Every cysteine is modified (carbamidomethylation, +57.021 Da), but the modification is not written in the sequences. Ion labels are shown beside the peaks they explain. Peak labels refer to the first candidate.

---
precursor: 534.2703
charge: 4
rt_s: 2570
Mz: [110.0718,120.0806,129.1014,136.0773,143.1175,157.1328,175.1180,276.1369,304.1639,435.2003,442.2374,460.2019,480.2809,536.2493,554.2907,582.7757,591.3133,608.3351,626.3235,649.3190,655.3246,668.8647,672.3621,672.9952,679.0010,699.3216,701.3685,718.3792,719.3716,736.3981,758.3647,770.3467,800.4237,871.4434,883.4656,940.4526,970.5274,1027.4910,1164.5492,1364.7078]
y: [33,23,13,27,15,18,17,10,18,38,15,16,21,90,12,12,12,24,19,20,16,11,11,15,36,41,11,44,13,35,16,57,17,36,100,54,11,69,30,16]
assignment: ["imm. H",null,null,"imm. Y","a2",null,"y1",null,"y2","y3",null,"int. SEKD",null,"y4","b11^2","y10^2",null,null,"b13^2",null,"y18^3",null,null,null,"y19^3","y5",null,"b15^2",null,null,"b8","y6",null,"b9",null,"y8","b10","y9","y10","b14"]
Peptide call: VAGASEKDIVHSGLAYTMER
Match probability: 0.99
Modified residues: none
Elemental formula: C91H148N26O31S
Calculated mass: 2133.0525 Da
Error: -0.2 ppm
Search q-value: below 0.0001
Residues the ladder does not order: G3-D8

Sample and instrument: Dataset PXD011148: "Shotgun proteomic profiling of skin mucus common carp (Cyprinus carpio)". Organism(s): Cyprinus carpio. Recorded for this sample: material: skin mucus; treatment: non-exposed control; group: non-exposed control. Enzyme: trypsin. The spectra were recorded on TripleTOF 5600.